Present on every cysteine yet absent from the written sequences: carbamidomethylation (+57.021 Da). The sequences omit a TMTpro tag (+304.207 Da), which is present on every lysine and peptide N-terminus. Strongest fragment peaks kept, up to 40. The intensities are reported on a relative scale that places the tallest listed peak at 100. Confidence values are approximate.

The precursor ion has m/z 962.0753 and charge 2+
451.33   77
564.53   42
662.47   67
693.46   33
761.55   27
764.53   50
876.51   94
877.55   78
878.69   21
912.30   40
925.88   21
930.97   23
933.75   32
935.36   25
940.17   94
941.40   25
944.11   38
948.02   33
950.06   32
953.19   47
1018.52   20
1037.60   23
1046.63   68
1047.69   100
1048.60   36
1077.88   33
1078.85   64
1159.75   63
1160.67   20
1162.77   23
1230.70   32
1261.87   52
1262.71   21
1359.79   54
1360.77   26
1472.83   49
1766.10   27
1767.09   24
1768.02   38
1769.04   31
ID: ELDVDGIIAEIK
ID confidence: 99%
Elemental formula: C74[13C]14H149N15[15N]4O27; Precursor error: +7.2 ppm; Intensity explained: 59%; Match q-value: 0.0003; Protein: Keratin, type II cuticular Hb2 (KRT82, Q9NSB4); Protein positions: 282-293; Observed mass: 1922.136 Da
Peak assignments: 451.33 = y1, 564.53 = y2, 662.47 = b3, 693.46 = y3, 761.55 = b4, 764.53 = y4, 876.51 = b5, 953.19 = prec-H2O++, 1018.52 = a7, 1046.63 = b7, 1047.69 = y7, 1048.60 = y7 13C, 1159.75 = b8, 1160.67 = b8 13C, 1162.77 = y8, 1230.70 = b9, 1261.87 = y9, 1262.71 = y9 13C, 1359.79 = b10, 1360.77 = b10 13C, 1472.83 = b11

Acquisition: Sample origin: Homo sapiens. The sample: strain: HEK293A; material: cells; extract: streptavidin pulldown of biotinylated proteins; multiplexed conditions: Galphaq(Q209L)-TurboID, Galphaq(wild type)-TurboID, TurboID-CaaX control. Digestion enzyme: trypsin. Peptides were fragmented with CID and the spectra were recorded on Orbitrap Fusion. Expect fragment mass errors of up to 0.5 m/z.